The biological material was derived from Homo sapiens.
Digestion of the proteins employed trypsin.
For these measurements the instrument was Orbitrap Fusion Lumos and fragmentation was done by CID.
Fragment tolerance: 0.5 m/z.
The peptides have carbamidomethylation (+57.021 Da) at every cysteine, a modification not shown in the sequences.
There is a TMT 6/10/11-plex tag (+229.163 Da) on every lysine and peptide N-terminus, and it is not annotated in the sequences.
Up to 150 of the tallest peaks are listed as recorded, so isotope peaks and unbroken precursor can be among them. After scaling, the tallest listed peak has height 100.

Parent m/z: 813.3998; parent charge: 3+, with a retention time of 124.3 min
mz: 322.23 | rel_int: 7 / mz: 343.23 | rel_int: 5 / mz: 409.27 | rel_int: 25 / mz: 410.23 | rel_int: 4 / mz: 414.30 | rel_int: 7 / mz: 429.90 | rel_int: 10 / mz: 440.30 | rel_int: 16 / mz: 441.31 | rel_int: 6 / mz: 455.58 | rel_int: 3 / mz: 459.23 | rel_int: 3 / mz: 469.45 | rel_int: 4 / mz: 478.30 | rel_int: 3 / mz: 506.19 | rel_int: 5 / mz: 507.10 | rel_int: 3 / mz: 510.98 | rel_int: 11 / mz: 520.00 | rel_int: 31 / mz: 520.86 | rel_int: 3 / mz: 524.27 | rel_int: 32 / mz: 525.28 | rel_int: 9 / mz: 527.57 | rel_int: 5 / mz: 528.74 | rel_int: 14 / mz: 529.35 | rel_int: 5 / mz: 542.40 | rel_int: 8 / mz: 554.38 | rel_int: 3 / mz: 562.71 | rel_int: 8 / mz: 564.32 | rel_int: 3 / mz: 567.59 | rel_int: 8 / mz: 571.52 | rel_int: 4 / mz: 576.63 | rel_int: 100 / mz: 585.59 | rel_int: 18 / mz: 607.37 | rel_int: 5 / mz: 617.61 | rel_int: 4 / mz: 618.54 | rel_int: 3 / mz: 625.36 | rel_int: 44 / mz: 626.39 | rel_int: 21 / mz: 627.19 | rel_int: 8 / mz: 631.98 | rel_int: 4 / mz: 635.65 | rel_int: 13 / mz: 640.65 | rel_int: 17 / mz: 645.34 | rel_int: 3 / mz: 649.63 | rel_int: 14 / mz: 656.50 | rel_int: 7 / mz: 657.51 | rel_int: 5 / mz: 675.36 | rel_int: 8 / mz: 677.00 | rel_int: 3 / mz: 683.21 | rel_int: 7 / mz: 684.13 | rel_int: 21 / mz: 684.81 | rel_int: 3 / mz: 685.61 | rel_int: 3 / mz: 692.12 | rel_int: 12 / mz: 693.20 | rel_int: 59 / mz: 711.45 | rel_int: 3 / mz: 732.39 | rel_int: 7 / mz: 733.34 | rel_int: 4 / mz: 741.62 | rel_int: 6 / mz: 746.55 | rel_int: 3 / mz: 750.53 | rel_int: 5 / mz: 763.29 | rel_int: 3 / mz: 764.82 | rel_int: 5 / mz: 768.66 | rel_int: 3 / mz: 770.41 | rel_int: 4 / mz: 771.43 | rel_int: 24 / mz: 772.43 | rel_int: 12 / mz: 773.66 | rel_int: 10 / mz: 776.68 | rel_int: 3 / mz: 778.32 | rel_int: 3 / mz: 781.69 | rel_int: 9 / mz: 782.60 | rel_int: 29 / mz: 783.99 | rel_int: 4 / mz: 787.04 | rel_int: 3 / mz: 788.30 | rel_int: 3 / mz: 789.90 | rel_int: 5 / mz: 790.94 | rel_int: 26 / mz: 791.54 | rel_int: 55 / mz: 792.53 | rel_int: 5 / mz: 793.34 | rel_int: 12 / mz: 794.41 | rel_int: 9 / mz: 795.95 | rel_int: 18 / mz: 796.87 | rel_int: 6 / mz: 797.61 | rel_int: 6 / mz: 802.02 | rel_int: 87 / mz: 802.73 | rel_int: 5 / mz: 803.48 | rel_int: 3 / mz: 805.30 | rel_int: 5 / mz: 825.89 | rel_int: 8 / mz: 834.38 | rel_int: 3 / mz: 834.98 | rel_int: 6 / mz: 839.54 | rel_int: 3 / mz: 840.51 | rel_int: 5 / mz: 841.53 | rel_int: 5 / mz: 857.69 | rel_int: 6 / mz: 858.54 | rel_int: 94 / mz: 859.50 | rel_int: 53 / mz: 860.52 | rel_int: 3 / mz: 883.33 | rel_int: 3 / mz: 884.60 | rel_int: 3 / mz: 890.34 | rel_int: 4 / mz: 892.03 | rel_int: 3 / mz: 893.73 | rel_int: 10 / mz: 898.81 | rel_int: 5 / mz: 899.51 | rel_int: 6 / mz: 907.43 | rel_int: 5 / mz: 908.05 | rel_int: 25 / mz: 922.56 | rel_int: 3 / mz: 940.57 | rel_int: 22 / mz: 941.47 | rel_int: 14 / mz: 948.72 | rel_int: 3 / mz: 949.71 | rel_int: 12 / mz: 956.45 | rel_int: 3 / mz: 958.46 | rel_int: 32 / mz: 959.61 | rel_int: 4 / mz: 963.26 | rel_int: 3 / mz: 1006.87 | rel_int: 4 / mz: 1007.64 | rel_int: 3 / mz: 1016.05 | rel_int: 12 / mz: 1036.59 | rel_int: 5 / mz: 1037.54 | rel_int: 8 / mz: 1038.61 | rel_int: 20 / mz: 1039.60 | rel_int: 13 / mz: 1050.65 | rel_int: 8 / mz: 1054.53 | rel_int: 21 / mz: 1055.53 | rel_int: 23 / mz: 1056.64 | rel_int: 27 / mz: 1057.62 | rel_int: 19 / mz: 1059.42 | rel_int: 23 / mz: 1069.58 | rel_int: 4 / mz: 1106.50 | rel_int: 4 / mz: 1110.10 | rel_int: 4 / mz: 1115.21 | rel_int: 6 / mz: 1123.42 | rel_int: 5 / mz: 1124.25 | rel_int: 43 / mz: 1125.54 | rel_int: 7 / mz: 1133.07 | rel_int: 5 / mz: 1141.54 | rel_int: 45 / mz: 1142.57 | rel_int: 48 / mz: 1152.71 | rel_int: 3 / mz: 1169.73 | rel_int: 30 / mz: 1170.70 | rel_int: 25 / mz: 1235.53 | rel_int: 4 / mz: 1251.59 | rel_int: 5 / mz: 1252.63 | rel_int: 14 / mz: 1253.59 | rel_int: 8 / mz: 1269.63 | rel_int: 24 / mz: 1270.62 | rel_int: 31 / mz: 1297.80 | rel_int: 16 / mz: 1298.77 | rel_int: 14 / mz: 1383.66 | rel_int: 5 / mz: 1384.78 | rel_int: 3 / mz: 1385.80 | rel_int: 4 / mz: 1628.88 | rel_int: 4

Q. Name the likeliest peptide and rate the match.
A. {"IAQNDSPTLQSNEWTDSFR": 0.99}

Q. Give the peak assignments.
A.
  322.23 y2
  343.23 b1
  409.27 y3
  410.23 y3 isotope
  414.30 b2
  429.90 b6++
  524.27 y4
  525.28 y4 isotope
  542.40 b3
  576.63 b9-H2O++
  585.59 b9++
  607.37 y5-H2O
  625.36 y5
  626.39 y5 isotope
  635.65 y10++
  640.65 b10-H2O++
  649.63 b10++
  656.50 b4
  684.13 b11-H2O++
  692.12 y11++
  693.20 b11++
  771.43 b5
  772.43 b5 isotope
  790.94 y13++
  793.34 y6-H2O
  840.51 b6-H2O
  841.53 b6-NH3
  858.54 b6
  859.50 b6 isotope
  892.03 y15++
  940.57 y7
  941.47 y7 isotope
  958.46 b15++
  1038.61 b8-H2O
  1054.53 y8
  1056.64 b8
  1057.62 b8 isotope
  1059.42 b17++
  1141.54 y9
  1169.73 b9
  1170.70 b9 isotope
  1252.63 y10-NH3
  1253.59 y10-NH3 isotope
  1269.63 y10
  1297.80 b10
  1298.77 b10 isotope

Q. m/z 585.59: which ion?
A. The annotation at m/z 585.59 is b9++, which stands for the first 9 residues (IAQNDSPTL), charge 2+.

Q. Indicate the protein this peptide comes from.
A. Serine/threonine-protein kinase TAO3 (TAOK3, Q9H2K8), residues 233 to 251.

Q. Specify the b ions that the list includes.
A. b1, b2, b3, b4, b5, b6, b8, b9, b10, b11, b15 and b17.

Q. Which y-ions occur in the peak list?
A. y2, y3, y4, y5, y7, y8, y9, y10, y11, y13 and y15.